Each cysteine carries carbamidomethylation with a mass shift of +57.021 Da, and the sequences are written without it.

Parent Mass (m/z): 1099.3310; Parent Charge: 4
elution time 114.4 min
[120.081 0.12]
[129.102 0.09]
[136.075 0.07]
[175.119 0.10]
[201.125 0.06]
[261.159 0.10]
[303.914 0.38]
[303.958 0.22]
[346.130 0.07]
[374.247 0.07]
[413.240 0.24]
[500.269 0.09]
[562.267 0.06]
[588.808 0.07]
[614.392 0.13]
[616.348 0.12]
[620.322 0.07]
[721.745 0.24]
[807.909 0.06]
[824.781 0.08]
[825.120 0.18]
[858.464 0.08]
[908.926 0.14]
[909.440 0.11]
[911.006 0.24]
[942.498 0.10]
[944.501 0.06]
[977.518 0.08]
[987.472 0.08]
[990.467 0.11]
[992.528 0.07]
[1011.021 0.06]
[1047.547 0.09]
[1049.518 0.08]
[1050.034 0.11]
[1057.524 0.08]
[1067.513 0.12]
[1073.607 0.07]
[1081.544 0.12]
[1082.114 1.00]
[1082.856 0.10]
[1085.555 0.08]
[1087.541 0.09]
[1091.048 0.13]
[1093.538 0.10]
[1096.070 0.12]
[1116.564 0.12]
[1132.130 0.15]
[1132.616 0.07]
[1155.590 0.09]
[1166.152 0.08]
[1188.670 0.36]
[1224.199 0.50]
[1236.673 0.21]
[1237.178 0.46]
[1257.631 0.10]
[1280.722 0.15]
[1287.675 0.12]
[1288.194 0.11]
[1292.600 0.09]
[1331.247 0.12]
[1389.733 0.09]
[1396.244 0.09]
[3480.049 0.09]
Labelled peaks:
- y1, 175.12
- internal KEEL, 500.27
- b11-H2O(2+), 620.32
- y19(3+), 721.75
- b16-H2O(2+), 908.93
- b8, 942.50
- b9, 1057.52
- y19-NH3(2+), 1073.61
- y19(2+), 1082.11
- b20(2+), 1116.56
- y21(2+), 1188.67
- y22(2+), 1224.20
- y23(2+), 1280.72
- y24(2+), 1331.25
Putative IDs: {"LLESKEELDSLMTDETIANVPILILGNKIDRPEAISEER": "60%", "another sequence or form": "40%"}
Precursor neutral mass: 4393.295 Da

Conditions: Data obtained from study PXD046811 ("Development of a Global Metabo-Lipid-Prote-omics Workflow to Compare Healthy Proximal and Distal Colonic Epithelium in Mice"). Sampled organism(s): Mus musculus. The sample: genotype: wild type; health: healthy. Protease: trypsin. Spectra from Q Exactive HF-X, fragmentation method HCD.